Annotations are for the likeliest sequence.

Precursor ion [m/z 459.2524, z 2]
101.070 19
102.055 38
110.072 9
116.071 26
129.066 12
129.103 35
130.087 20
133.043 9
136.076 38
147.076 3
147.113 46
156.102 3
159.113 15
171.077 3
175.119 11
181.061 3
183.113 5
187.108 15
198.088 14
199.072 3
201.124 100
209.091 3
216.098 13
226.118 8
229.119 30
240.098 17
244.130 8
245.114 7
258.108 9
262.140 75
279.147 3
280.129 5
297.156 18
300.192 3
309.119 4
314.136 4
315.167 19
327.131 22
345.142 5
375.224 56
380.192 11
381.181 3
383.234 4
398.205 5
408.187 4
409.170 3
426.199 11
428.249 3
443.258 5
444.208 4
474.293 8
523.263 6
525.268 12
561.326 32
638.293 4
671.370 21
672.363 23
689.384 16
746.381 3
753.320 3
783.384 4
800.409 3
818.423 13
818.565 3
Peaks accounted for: 147.113 (y1) | 262.140 (y2) | 375.224 (y3) | 474.293 (y4) | 561.326 (y5) | 689.384 (y6) | 818.423 (y7) | 229.119 (b2) | 444.208 (b4) | 129.103 (y1-18) | 130.087 (y1-17) | 244.130 (y2-18) | 245.114 (y2-17) | 671.370 (y6-18) | 672.363 (y6-17) | 426.199 (b4-18) | 525.268 (b5-18) | 201.124 (a2) | 159.113 (int SV-28) | 187.108 (int SV) | 198.088 (int QS-18) | 216.098 (int QS) | 240.098 (int EQ-18) | 258.108 (int EQ) | 297.156 (int QSV-18) | 300.192 (int SVI) | 315.167 (int QSV) | 327.131 (int EQS-18) | 345.142 (int EQS) | 428.249 (int QSVI) | 101.070 (imm(Q)) | 102.055 (imm(E))
Best match: VEQSVIDK
Est. probability: 99%
Formula: C39H68N10O15
Monoisotopic mass: 916.4866 Da
Bond coverage: 7 of 7
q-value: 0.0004
Protein match: DUF3798 domain-containing protein (HMPREF9195_00036, A0AA87NW78)
Measured neutral mass: 916.490 Da
Order not fixed by the main ion series: none

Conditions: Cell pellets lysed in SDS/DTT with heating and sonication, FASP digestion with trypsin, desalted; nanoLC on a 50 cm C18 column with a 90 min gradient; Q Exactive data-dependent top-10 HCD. Sample details: organism: Treponema sp. T19; material: cell pellet. Peptides were generated by digestion with trypsin. The mass spectrometer was Q Exactive.